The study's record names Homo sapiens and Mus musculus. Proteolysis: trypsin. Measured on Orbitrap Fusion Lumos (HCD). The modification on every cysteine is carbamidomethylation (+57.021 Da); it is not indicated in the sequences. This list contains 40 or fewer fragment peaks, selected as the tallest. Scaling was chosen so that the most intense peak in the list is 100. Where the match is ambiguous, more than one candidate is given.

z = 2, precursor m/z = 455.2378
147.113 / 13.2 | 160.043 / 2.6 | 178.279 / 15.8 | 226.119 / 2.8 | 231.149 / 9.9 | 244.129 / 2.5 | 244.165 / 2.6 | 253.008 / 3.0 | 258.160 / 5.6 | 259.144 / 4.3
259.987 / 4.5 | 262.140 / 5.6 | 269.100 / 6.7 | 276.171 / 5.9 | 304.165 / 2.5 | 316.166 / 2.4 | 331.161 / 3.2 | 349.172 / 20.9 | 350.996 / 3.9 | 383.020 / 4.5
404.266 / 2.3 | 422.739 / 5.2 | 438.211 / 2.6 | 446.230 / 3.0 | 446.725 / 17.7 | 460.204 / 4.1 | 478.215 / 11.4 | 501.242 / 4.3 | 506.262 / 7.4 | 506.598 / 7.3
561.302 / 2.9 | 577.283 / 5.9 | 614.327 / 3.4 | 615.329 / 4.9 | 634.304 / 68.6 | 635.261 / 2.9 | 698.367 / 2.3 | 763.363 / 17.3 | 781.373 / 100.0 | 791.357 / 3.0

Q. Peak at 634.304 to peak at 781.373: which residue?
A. They sit 147.069 apart, and that matches phenylalanine (F) (residue mass 147.068).

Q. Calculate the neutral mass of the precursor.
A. That works out to 908.461 Da: (m/z − 1.00728) × 2.

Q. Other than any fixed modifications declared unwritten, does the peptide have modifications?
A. Negative.

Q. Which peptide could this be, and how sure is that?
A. KFGVESDK
Estimated probability: 99%
Competing matches: none in contention

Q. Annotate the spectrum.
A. y7 (781.373), y6 (634.304), y3 (349.172), precursor-NH3^2 (446.725), b7 (763.363), y1 (147.113), y4 (478.215), b2 (276.171), y5 (577.283), y2 (262.140), b2-H2O (258.160), b2-NH3 (259.144), y4-H2O (460.204), y3-H2O (331.161), precursor-H2O^2 (446.230), b5 (561.302), y2-H2O (244.129), FGV internal (304.165), b3-NH3 (316.166)

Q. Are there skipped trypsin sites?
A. Missed sites: 1, after K1.

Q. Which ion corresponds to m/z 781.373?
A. That's y7 at m/z 781.373, in other words the last 7 residues (FGVESDK), charge 1+.

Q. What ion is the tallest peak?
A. m/z: 781.373 | Ion: y7 | Description: the last 7 residues (FGVESDK), charge 1+

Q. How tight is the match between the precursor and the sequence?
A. By calculation the m/z is 455.2374, which means an error of +0.8 ppm.